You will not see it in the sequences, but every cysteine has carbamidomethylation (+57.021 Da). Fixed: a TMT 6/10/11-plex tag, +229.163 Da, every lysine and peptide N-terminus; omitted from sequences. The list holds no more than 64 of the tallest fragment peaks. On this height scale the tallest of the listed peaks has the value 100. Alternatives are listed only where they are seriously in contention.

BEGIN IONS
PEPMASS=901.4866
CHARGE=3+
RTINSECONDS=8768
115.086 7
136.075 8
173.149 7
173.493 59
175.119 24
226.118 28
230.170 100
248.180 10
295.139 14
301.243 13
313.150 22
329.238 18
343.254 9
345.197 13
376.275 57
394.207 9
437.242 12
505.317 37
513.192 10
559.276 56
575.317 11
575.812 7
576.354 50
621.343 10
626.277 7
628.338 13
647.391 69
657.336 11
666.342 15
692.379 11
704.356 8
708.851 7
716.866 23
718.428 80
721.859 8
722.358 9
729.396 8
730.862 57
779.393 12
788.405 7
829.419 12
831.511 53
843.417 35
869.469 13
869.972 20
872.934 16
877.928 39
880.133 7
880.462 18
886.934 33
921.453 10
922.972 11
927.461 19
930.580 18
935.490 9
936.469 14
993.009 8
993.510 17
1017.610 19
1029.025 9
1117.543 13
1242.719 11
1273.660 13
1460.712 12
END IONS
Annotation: 376.275 [y1 +K], 505.317 [y2 +E], 576.354 [y3 +A], 647.391 [y4 +A], 718.428 [y5 +A], 831.511 [y6 +L], 930.580 [y7 +V], 1017.610 [y8 +S], 1242.719 [y10 +PQ], 329.238 [b1 +V], 437.242 [b5(2+)], 1117.543 [b7 +ED], 559.276 [b7(2+)], 666.342 [b9(2+) +IT], 1460.712 [b10 +E], 730.862 [b10(2+)], 779.393 [b11(2+) +P], 843.417 [b12(2+) +Q], 886.934 [b13(2+) +S], 936.469 [b14(2+) +V], 993.009 [b15(2+) +L], 657.336 [b9-H2O(2+)], 721.859 [b10-H2O(2+)], 877.928 [b13-H2O(2+)], 927.461 [b14-H2O(2+)], 301.243 [a1], 226.118 [int PQ], 295.139 [int PQS-H2O], 313.150 [int PQS], 230.170 [whole tag], 722.358 [b10-H2O(2+) isotope], 993.510 [b15(2+) isotope]
Interpretation: VWSRDEDITEPQSVLAAAEK (0.99)
Elemental formula: C113[13C]8H194N28[15N]2O39
Precursor mass error: +1.9 ppm
Bonds covered: 14 of 19
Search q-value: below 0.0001
Measured neutral mass: 2701.438 Da
Residues whose order the peaks leave open: W2-D5, E6-D7, I8-T9

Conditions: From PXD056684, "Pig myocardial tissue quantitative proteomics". Organism(s): Sus scrofa domesticus. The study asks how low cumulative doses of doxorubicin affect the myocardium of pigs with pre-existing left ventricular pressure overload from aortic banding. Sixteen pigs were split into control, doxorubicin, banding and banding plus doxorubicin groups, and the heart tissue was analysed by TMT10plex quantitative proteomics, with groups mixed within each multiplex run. Conditions of this sample: strain: Large White; material: myocardial tissue. Proteins were cut into peptides with trypsin. Fragmentation was carried out by HCD, with Orbitrap Fusion as the instrument.